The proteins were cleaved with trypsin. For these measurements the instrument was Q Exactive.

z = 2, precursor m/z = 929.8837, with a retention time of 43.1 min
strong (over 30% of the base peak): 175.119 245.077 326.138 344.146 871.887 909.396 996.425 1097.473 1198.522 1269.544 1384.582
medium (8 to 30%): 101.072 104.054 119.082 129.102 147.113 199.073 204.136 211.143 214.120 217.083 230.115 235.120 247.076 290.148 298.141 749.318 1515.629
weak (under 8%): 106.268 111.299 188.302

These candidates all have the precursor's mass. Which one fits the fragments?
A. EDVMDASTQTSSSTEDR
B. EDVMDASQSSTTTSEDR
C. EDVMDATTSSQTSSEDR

C fits best. How many b and y ions match? 8 for A, 8 for B and 11 for C.

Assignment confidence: almost certain
Matched peaks: 1097.473 y10, 1198.522 y11, 996.425 y9, 245.077 b2, 175.119 y1, 1384.582 y13, 909.396 y8, 344.146 b3, 1269.544 y12, 326.138 b3-H2O, 1515.629 y14, 230.115 int. QT, 749.318 y14-H2O++, 104.054 imm. M, 247.076 int. MD, 290.148 y2, 101.072 imm. Q, 217.083 a2